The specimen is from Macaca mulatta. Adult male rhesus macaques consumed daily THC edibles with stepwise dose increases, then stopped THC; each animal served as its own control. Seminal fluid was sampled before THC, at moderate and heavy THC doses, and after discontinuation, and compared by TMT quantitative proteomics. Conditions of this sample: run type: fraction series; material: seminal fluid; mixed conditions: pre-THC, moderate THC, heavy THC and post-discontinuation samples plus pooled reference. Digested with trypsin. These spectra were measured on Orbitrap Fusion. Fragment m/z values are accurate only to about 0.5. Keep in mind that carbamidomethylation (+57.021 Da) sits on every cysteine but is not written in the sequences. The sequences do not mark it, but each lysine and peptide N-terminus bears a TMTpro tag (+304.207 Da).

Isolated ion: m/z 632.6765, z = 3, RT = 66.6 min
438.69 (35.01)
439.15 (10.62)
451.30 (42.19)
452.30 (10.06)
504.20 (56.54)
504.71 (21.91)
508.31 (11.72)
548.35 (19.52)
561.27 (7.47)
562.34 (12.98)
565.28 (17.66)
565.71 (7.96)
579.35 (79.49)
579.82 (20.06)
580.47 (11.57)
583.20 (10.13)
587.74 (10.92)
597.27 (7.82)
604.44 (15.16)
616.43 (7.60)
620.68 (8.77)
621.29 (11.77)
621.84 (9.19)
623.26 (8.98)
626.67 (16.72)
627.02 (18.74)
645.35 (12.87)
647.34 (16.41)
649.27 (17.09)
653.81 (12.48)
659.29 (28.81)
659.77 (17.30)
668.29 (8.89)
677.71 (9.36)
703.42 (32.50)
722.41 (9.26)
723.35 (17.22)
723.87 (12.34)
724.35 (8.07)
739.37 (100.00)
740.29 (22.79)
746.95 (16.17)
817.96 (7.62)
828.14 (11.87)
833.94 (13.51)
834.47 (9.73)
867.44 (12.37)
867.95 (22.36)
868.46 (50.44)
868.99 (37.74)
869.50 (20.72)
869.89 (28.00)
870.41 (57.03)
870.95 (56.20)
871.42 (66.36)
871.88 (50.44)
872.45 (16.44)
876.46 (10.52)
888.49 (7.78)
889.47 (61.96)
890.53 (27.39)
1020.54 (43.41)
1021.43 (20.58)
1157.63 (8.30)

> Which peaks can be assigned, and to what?
y1 +K	451.30
y2 +Q	579.35
y3 +C	739.37
y4 +H	876.46
y4 2+	438.69
y5 2+ +M	504.20
y7 2+ +GE	597.27
b2 +WL	604.44
b5 +VGE	889.47
b6 +M	1020.54
b7 +H	1157.63
b8 2+ +C	659.29
b9 2+ +Q	723.35
y2-H2O	561.27
y2-NH3	562.34
y3-NH3	722.41
b3 or y9 2+	703.42
parent-H2O 3+	626.67
y1 M+1	452.30
y3 M+1	740.29
b5 M+1	890.53
b6 M+1	1021.43

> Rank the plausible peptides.
WLVGEMHCQK
Estimated probability: 99%